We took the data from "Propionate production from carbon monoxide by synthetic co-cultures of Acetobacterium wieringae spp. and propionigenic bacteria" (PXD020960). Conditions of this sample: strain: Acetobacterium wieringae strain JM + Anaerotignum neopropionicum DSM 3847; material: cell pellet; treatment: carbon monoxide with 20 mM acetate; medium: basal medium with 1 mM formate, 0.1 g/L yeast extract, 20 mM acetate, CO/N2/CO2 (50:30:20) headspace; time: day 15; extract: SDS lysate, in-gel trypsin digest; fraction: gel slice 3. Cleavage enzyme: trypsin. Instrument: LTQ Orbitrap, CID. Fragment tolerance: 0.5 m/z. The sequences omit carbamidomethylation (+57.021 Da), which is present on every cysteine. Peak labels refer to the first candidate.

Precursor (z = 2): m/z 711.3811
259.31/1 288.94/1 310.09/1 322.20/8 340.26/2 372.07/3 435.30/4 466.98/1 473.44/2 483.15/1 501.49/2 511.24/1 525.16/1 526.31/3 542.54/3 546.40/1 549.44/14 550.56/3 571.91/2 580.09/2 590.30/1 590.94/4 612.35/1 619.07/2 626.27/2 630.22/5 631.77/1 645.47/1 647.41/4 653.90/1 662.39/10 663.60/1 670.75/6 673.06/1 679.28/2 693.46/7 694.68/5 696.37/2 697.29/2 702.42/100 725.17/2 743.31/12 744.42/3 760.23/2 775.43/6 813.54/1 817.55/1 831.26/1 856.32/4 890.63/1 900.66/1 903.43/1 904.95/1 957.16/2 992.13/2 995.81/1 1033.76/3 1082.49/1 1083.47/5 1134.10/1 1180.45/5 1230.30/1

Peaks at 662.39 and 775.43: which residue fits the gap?
With a residue mass of 113.08, leucine or isoleucine (L/I) matches the gap of 113.04.

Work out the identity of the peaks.
y2 322.20
b3-NH3 372.07
y3 435.30
y4 549.44
y4 M+1 550.56
y9^2 590.94
b5-NH3 630.22
y5 662.39
prec-H2O^2 702.42
b6-NH3 743.31
b6-NH3 M+1 744.42
y6 775.43
b7-NH3 856.32
y8 1033.76
b9-NH3 1083.47
y9 1180.45

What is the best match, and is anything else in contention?
QLM(ox)EELINLFR - 99%

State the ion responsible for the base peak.
m/z 702.42 is labelled prec-H2O^2, which refers to the whole peptide after loss of water.

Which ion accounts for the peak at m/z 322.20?
m/z 322.20 represents y2, namely the last 2 residues (FR), charge 1+.